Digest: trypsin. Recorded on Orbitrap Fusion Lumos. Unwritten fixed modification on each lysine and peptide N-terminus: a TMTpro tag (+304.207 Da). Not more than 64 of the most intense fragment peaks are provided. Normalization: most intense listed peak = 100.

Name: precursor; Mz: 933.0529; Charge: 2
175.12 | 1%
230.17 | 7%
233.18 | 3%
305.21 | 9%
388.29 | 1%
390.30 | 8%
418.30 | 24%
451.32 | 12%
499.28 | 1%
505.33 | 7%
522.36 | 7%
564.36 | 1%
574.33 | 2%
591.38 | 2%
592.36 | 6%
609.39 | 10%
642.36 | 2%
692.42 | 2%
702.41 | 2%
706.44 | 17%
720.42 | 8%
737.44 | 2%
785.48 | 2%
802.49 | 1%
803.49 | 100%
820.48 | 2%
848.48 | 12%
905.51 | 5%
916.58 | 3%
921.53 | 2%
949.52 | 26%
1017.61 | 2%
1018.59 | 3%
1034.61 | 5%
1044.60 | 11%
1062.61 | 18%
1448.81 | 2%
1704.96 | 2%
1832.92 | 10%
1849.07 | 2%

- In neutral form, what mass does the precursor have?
  1864.091 Da, which is the difference m/z − 1.00728 multiplied by 2.

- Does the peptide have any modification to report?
  No modifications to list.

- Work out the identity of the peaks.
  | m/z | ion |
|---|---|
| 451.32 | y1 |
| 522.36 | y2 |
| 609.39 | y3 |
| 706.44 | y4 |
| 803.49 | y5 |
| 916.58 | y6 |
| 418.30 | b1 |
| 505.33 | b2 |
| 592.36 | b3 |
| 720.42 | b4 |
| 848.48 | b5 |
| 949.52 | b6 |
| 1062.61 | b7 |
| 591.38 | y3-H2O |
| 785.48 | y5-H2O |
| 702.41 | b4-H2O |
| 1044.60 | b7-H2O |
| 390.30 | a1 |
| 564.36 | a3 |
| 692.42 | a4 |
| 820.48 | a5 |
| 921.53 | a6 |
| 1034.61 | a7 |
| 305.21 | whole tag |

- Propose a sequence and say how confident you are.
  1) ISSQQTIPPSAK [99%]

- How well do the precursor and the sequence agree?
  The calculated m/z is 933.0530, so the error is -0.1 ppm.

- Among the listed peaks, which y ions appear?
  y1, y2, y3, y4, y5 and y6.

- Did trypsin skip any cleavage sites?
  Zero missed sites.